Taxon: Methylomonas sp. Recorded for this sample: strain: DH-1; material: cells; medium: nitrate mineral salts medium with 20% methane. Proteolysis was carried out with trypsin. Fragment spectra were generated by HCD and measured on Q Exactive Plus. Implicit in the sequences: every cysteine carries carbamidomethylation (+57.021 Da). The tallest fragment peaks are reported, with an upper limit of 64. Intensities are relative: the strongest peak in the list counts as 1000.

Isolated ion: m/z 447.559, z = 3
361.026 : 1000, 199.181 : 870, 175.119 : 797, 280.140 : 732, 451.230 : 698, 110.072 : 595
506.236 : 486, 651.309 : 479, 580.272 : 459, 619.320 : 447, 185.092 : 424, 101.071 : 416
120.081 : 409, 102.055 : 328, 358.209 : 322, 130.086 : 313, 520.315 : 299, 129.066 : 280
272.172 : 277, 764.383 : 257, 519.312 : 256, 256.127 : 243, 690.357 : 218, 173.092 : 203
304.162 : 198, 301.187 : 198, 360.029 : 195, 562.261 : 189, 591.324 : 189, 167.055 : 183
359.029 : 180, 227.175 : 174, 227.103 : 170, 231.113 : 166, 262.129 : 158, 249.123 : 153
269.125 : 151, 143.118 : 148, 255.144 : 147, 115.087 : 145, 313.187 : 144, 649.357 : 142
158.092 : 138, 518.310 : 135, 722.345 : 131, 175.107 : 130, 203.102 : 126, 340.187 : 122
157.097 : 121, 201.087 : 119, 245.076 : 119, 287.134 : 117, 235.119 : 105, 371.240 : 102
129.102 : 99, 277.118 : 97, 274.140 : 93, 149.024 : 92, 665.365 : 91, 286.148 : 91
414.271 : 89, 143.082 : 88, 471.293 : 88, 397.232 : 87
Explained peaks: y1 +R 175.12 | y2 +E 304.16 | y3 +F 451.23 | y4 +E 580.27 | y5 +A 651.31 | y6 +A 722.35 | b2 +AA 143.08 | b3 +H 280.14 | b5 +PE 506.24 | b6 +L 619.32 | b7 +A 690.36 | y1-NH3 158.09 | y2-H2O 286.15 | y2-NH3 287.13 | y4-H2O 562.26 | b3-H2O 262.13 | a2 115.09 | a6 591.32 | int AE-CO 173.09 | int AE 201.09 | int PE 227.10 | int HP 235.12 | int EF-CO 249.12 | int EF 277.12 | int PEL 340.19 | imm. E 102.06 | imm. H 110.07 | imm. F 120.08
Proposed peptide: AAHPELAAEFER 0.99
Formula: C59H89N17O19
Calculated monoisotopic mass: 1339.6521 Da
Intensity explained: 50%
Cleavages seen: 9 of 11
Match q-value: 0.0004
Precursor neutral mass: 1339.655 Da
Order not shown by the fragments: P4-E5